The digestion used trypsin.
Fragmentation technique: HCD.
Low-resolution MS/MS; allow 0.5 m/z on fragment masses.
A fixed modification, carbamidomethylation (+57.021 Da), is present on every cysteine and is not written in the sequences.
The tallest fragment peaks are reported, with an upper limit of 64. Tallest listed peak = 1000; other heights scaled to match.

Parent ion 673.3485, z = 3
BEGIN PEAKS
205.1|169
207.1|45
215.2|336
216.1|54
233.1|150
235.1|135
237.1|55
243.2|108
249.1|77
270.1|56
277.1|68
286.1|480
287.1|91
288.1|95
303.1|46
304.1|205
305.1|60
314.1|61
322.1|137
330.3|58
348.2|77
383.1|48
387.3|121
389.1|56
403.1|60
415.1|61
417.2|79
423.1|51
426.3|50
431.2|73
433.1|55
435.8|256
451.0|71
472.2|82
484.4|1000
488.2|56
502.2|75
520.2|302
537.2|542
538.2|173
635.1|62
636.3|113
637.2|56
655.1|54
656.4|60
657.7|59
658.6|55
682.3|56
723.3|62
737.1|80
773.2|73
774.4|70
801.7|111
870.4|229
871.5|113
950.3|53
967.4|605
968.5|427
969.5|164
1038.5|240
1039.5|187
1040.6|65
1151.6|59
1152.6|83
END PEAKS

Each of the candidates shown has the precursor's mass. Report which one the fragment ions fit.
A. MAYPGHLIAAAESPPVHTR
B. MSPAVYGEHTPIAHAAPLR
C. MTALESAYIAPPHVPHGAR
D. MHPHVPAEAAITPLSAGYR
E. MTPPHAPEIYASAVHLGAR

Answer: C

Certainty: 99%
Peak assignments:
y3 303.1
y5 537.2
y6 636.3
y7 773.2
y7^2 387.3
y8 870.4
y8^2 435.8
y9 967.4
y9^2 484.4
y10 1038.5
y11 1151.6
y15^2 801.7
b2 233.1
b3 304.1
b4 417.2
a2 205.1
a4 389.1
y3-NH3 or b3-H2O 286.1
y10^2 or y5-NH3 520.2
y5 13C 538.2
y6 13C 637.2
y8 13C 871.5
y9 13C 968.5
y10 13C 1039.5